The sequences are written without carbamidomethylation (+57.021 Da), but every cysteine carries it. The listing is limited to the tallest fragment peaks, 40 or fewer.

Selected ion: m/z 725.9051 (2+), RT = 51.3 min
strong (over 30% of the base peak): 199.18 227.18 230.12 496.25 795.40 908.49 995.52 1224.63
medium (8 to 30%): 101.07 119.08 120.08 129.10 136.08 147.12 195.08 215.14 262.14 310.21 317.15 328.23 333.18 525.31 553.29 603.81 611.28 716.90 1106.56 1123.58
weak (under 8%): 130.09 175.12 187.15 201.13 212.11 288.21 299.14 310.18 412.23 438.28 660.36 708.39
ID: LLTQSLALDYADK
Match confidence: high, 99%
Mods: none
Chemical formula: C65H107N15O22
Calculated monoisotopic mass: 1449.7715 Da
Precursor error: +16.6 ppm
Intensity explained: 90%
Observed mass: 1449.796 Da
Order not fixed by the main ion series: A7-L8
Ion assignments:
147.12: y1
262.14: y2
333.18: y3
496.25: y4
611.28: y5
795.40: y7
908.49: y8
995.52: y9
1123.58: y10
1224.63: y11
227.18: b2
328.23: b3
129.10: y1-H2O
130.09: y1-NH3
1106.56: y10-NH3
553.29: y10-H2O++
603.81: y11-H2O++
660.36: y12-H2O++
438.28: b4-H2O
525.31: b5-H2O
199.18: a2
716.90: precursor-H2O++
187.15: LT-CO internal
201.13: SL internal
212.11: TQ-H2O internal
215.14: LT internal
230.12: TQ internal
299.14: TQS-H2O internal
317.15: TQS internal
101.07: Q immonium
136.08: Y immonium

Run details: Recorded for this sample: material: bacterial cells; medium: meat simulation medium; time: exponential growth phase. The digest was prepared with trypsin. Acquisition: HCD on Q Exactive HF-X.